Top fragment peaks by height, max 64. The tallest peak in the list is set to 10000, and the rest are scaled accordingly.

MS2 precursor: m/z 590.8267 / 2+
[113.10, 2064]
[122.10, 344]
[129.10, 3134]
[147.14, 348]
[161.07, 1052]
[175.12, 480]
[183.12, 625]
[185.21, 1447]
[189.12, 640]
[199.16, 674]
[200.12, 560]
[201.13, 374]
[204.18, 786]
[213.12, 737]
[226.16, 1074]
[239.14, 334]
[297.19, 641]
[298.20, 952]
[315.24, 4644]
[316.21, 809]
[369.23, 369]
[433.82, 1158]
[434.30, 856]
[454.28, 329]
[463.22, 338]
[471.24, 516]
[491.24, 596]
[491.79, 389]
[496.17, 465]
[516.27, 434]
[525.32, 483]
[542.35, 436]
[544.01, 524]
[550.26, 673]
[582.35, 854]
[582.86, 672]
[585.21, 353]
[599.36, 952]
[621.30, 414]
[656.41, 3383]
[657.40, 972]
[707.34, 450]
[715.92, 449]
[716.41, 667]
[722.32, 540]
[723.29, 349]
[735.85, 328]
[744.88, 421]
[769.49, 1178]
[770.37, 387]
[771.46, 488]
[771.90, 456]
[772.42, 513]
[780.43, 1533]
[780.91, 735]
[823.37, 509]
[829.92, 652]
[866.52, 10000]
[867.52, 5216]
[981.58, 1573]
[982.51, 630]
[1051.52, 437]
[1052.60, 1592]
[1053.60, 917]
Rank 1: KADPLGGAPQAR (99%)
Chemical formula: C50H85N17O16; Monoisotopic mass: 1179.6360 Da; Precursor error: +2.4 ppm; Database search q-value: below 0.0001; Protein match: Small ribosomal subunit protein uS12 (rps12, A9A466); Protein positions: 38-49; Protein's organism: Nitrosopumilus maritimus; Measured neutral mass: 1179.639 Da
Marked peaks: 175.12 = y1, 183.12 = b2-NH3, 297.19 = b3-H2O, 298.20 = b3-NH3, 315.24 = b3, 433.82 = y9++, 454.28 = y4-NH3, 471.24 = y4, 542.35 = y5, 599.36 = y6, 621.30 = b7-H2O, 656.41 = y7, 657.40 = y7 M+1, 769.49 = y8, 770.37 = y8 M+1, 866.52 = y9, 867.52 = y9 M+1, 981.58 = y10, 982.51 = y10 M+1, 1052.60 = y11, 1053.60 = y11 M+1

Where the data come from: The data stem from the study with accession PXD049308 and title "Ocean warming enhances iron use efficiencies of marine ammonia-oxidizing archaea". This one is from Nitrosopumilus maritimus SCM1. Mid-exponential cells; proteins extracted by modified bead-beating method, trypsin digested; LC-MS/MS on Dionex nanoLC coupled to Thermo Orbitrap Fusion. Recorded for this sample: strain: SCM1; material: whole cells; medium: trace metal clean medium with 1 mM ammonia. Proteolytic enzyme: trypsin. Spectra were acquired on Orbitrap Fusion. Low-resolution MS/MS; allow 0.5 m/z on fragment masses.